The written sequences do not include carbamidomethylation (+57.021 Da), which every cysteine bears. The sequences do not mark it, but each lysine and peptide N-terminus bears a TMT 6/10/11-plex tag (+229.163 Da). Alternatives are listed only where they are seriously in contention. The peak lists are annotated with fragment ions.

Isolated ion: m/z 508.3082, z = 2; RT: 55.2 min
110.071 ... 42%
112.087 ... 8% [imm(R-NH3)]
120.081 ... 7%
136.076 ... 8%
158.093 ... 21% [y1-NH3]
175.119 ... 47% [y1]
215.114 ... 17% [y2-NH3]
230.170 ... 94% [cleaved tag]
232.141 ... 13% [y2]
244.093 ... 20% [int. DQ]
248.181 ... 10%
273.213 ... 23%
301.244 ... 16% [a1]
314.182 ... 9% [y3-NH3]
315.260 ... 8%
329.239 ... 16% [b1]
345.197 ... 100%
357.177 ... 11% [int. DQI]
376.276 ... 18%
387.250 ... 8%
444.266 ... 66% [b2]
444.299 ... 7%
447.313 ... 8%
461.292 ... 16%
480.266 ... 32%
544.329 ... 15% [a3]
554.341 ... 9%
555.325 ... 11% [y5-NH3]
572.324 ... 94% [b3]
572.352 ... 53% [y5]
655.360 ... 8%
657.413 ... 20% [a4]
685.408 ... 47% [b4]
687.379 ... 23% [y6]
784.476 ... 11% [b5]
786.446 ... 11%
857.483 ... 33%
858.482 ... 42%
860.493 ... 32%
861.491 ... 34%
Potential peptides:
* VDQIVGR | secure, 99%
Formula: C41[13C]4H79N12[15N]O13
Calculated monoisotopic mass: 1014.6025 Da
Error: -0.6 ppm
Intensity explained: 57%
Observed mass: 1014.602 Da
Stretches of unproven order: none

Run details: Origin (species): Mus musculus. Sample details: strain: C57BL/6J background; material: hippocampus; time: postnatal day 20; extract: total proteome (phospho-enrichment flow-through), high-pH reversed-phase fraction; tmt mix: 5 control and 5 Ndr1/2 double knockout hippocampi; fraction: high-pH fraction 4. Digest: trypsin. Fragmentation: HCD; instrument: Orbitrap Eclipse.